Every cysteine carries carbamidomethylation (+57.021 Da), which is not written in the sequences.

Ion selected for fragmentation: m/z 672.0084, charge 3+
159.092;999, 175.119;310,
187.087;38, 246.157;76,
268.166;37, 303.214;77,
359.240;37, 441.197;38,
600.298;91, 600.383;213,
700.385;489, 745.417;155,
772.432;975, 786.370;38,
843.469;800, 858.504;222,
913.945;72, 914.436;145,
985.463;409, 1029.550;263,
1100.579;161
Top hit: KVDEQWQAWAGDQLLAR
Certainty: 99%
Calculated mass: 2013.0068 Da
Error: -1.7 ppm
Protein: tRNA 5-methylaminomethyl-2-thiouridine biosynthesis bifunctional protein MnmC (mnmC, Q88M24)
Position in protein: 425-441
Organism: Pseudomonas putida
Neutral mass: 2013.003 Da
Assigned peaks: [(159.092, "imm(W)"), (175.119, "y1"), (246.157, "y2"), (359.240, "y3"), (600.298, "b5"), (600.383, "y5"), (772.432, "y7"), (786.370, "b6"), (843.469, "y8"), (914.436, "b7"), (1029.550, "y9"), (1100.579, "y10")]

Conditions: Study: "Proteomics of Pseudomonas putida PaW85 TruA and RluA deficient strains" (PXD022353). The sample under study is from Pseudomonas putida KT2440. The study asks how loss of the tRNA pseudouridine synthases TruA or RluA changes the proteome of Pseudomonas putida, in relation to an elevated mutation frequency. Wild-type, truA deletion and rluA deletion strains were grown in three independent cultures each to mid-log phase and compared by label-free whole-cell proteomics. Conditions of this sample: strain: PaW85 (KT2440 isogenic); material: whole cells; genotype: rluA deletion; medium: M9 glucose + casamino acids; time: mid-log phase. Digest: trypsin. Run on LTQ Orbitrap XL.